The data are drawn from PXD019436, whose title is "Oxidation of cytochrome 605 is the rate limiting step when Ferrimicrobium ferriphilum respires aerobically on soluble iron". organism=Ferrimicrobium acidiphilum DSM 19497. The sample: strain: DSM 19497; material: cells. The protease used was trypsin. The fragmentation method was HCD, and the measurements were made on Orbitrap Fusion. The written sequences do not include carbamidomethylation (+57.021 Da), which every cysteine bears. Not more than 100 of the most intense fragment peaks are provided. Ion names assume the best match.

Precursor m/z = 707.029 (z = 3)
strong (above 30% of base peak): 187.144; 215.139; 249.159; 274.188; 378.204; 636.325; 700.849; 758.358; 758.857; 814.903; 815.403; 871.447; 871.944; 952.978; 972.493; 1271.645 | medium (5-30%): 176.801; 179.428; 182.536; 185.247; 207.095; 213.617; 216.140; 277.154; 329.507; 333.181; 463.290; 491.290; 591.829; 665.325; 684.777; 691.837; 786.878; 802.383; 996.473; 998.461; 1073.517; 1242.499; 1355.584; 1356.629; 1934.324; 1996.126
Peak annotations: 274.188 = y2 | 665.325 = y5 | 802.383 = y6 | 972.493 = y8 | 1271.645 = y11 | 636.325 = y11²⁺ | 700.849 = y12²⁺ | 758.358 = y13²⁺ | 814.903 = y14²⁺ | 871.447 = y15²⁺ | 952.978 = y16²⁺ | 215.139 = b2 | 378.204 = b3 | 491.290 = b4 | 691.837 = y12-H2O²⁺ | 187.144 = a2 | 463.290 = a4 | 249.159 = internal LY-CO | 277.154 = internal LY | 216.140 = b2 13C | 758.857 = y13²⁺ 13C | 815.403 = y14²⁺ 13C | 871.944 = y15²⁺ 13C
Suggested sequence: TLYILDEPTTGLHFEDVR
ID confidence: 0.99
Chemical formula: C96H147N23O31; Share of listed intensity explained: 80%; Protein match: UvrABC system protein A (uvrA, A0A0D8FX64); Measured neutral mass: 2118.065 Da